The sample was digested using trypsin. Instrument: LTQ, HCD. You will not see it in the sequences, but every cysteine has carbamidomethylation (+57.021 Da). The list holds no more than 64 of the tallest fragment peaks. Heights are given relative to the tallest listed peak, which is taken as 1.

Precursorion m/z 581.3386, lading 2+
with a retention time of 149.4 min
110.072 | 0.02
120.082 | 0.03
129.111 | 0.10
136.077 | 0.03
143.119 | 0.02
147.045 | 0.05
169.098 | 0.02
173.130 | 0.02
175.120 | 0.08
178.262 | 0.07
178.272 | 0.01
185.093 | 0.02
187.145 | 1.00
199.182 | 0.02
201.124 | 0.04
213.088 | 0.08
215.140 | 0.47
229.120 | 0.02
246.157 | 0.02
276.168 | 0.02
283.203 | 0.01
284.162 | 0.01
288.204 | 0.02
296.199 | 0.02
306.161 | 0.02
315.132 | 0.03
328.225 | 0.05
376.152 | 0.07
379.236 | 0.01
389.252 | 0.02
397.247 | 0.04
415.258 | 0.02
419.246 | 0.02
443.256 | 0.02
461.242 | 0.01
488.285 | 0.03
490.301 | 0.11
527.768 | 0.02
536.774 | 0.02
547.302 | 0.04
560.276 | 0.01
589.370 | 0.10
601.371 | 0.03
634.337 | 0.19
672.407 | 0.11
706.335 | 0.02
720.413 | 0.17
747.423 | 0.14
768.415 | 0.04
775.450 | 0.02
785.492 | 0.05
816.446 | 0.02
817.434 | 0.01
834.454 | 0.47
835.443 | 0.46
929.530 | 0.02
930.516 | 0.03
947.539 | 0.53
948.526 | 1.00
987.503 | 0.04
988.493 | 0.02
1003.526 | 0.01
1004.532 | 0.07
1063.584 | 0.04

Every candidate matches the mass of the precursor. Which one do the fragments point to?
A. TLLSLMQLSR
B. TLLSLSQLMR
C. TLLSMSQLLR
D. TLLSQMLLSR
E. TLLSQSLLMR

The answer is TLLSLSQLMR, option B. Matching b and y ions: 8 for A, 11 for B, 8 for C, 7 for D and 9 for E.

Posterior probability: 99%
Identified fragments: 173.130 = internal LS-28, 175.120 = y1, 187.145 = a2, 201.124 = internal LS, 215.140 = b2, 306.161 = y2, 328.225 = b3, 397.247 = b4-18, 415.258 = b4, 419.246 = y3, 547.302 = y4, 634.337 = y5, 747.423 = y6, 816.446 = y7-18, 817.434 = y7-17, 834.454 = y7, 929.530 = y8-18, 930.516 = y8-17, 947.539 = y8